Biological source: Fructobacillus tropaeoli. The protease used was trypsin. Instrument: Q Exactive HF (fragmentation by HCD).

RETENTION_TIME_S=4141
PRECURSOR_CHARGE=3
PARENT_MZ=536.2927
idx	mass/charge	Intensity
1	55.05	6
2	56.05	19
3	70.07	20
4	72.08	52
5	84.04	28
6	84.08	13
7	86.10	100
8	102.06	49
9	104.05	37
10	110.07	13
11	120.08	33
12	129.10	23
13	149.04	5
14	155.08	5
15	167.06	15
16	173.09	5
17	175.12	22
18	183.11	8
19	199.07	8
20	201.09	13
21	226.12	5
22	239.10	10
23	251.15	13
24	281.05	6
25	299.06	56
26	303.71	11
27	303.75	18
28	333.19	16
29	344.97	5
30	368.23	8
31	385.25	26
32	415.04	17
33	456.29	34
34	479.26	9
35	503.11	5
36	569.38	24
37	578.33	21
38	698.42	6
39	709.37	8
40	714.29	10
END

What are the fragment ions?
70.07 = imm. P | 72.08 = imm. V | 84.04 = imm. E-H2O | 86.10 = imm. L/I | 102.06 = imm. E | 104.05 = imm. M | 110.07 = imm. H | 173.09 = int EA-CO | 175.12 = y1 | 201.09 = int EA | 251.15 = b2 | 368.23 = y3-NH3 | 385.25 = y3 | 456.29 = y4 | 479.26 = b4 | 569.38 = y5 | 578.33 = b5 | 698.42 = y6 | 709.37 = b6

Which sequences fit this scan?
HLLDVMEAELAPIR, 99%

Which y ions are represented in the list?
y1, y3, y4, y5 and y6.

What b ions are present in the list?
b2, b4, b5 and b6.

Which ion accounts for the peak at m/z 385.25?
The peak at m/z 385.25 belongs to y3, i.e. the last 3 residues (PIR), charge 1+.

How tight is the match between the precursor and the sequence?
The mass error is +0.9 ppm, as the calculated m/z is 536.2922.